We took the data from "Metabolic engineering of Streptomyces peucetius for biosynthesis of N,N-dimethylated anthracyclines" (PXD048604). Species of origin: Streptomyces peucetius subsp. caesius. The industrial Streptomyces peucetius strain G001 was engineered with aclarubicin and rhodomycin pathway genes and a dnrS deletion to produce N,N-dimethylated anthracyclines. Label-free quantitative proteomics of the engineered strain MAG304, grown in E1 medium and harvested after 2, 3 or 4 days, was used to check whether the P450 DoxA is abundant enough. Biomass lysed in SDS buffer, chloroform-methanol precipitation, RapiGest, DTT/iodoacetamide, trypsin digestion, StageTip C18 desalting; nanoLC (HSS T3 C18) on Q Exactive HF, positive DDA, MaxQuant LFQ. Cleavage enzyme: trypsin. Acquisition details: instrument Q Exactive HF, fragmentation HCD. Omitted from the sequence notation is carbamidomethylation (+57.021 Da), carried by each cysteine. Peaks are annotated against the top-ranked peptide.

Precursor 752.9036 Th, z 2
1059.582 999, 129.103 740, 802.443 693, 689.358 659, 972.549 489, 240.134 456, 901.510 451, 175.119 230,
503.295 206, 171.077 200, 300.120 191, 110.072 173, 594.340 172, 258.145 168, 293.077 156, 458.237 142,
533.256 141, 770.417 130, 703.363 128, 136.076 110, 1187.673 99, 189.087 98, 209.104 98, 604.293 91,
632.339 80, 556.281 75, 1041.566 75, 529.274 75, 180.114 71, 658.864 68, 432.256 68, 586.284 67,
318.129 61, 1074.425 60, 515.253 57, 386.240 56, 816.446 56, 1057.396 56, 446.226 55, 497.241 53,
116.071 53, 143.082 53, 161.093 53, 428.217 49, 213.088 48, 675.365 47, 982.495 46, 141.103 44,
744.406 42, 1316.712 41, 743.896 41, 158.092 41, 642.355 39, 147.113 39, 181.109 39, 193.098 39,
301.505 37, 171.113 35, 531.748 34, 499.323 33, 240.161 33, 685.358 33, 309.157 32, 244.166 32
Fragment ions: y(1)-NH3 (158.092), a(2) (161.093), b(2)-H2O (171.077), internal AV (171.113), y(1) (175.119), b(2) (189.087), internal EK-H2O (240.134), internal EK (258.145), b(3)-H2O (300.120), b(3) (318.129), internal KSAV (386.240), b(4)-H2O (428.217), y(4) (432.256), b(4) (446.226), y(5) (503.295), b(5) (533.256), b(6)-H2O (586.284), y(12)^2 (594.340), b(6) (604.293), y(6) (632.339), y(13)^2 (658.864), a(7) (675.365), b(7)-H2O (685.358), y(7) (689.358), b(7) (703.363), p-H2O^2 (743.896), y(8) (802.443), b(8) (816.446), y(9) (901.510), y(10) (972.549), y(11)-H2O (1041.566), y(11) (1059.582), y(12) (1187.673), y(13) (1316.712)
Top hit: STEKSAVIGEAGSLR (confident)
Modifications: none; Elemental formula: C62H109N19O24; Error: +2.2 ppm; Explained intensity: 71%; Backbone bonds with an ion: 11 of 14; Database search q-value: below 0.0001; Precursor neutral mass: 1503.793 Da; Residues whose order the peaks leave open: S1-T2, G12-L14